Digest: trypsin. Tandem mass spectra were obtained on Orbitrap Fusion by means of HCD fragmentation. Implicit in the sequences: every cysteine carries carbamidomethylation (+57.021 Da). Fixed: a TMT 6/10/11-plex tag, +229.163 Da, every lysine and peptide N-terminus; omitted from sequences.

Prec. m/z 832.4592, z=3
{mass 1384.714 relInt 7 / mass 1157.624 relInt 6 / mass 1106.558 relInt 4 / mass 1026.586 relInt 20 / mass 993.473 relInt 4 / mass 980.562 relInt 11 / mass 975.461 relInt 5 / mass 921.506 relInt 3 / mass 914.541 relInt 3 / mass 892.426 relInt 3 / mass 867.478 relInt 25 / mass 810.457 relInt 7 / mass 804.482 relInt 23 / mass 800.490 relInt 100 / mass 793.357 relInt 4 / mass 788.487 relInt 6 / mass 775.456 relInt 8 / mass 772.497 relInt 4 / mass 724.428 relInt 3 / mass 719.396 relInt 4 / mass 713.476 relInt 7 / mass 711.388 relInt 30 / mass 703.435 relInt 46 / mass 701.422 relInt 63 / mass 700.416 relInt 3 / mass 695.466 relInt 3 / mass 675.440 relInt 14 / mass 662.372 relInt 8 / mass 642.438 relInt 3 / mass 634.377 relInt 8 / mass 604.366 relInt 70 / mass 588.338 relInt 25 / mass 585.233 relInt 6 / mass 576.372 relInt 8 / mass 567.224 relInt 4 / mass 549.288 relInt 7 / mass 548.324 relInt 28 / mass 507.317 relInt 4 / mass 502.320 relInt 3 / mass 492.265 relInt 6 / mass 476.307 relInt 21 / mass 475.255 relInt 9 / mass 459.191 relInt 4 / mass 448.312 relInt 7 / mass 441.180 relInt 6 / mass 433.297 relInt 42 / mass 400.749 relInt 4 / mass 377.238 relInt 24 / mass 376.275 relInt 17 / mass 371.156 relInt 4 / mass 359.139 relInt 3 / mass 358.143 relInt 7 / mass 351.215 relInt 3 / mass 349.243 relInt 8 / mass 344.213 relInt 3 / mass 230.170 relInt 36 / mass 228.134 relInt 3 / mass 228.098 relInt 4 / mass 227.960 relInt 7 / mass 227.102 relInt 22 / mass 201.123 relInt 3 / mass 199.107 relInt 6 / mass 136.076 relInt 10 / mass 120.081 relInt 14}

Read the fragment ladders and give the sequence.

The neutral mass calculated from the precursor m/z 832.4592 and charge 3+ is 2494.356 Da.

y series | from C-terminus | start H2O + H+ (19.018):
y1 376.275: +357.257 = K(+229.16)
y2 433.297: +57.022 = G
y3 548.324: +115.027 = a gap consistent with D
y4 711.388: +163.064 = Y
y5 810.457: +99.069 = V
y6 867.478: +57.021 = G
y7 980.562: +113.084 = L/I
The gap from the last y ion to the whole peptide (MH+) is 1514.80, which corresponds to a stretch that the mass alone does not identify

Start at 1.007 (a proton) and follow the b series from the N-terminus:
b1 344.213: +343.206 = N with the terminal +229.16
b2 475.255: +131.042 = M
b3 588.338: +113.083 = L/I
b4 701.422: +113.084 = L/I
b5 800.490: +99.068 = V
b7 1026.586: +226.096 = a gap that fits E + P (order open)
b8 1157.624: +131.038 = M

Across the two ladders, b 1157.624 to the complement of y 980.562: 358.18 = a stretch that the mass alone does not identify

Putting the steps together: NMLLV[226.096 Da]M[358.18 Da]LGVY[115.027 Da]GK. This is not a full sequence. Mass does not tell L from I, so L stands for either.

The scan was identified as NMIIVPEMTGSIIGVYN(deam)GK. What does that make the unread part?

226.096 = PE (calculated 226.095)
358.18 = TGSI (calculated 358.185)
115.027 = N(deam) (calculated 115.027)
Peptide mass: 2494.358 Da (calculated).

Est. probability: 99%
Annotation: 136.08 is imm(Y); 199.11 is int(PE-CO); 201.12 is int(SI); 227.10 is int(PE); 230.17 is tag ion; 344.21 is b1; 358.14 is int(PEM); 376.28 is y1; 433.30 is y2; 459.19 is int(PEMT); 475.26 is b2; 548.32 is y3; 588.34 is b3; 701.42 is b4; 711.39 is y4; 772.50 is a5; 800.49 is b5; 810.46 is y5; 867.48 is y6; 980.56 is y7; 1026.59 is b7; 1157.62 is b8; 1384.71 is b11-H2O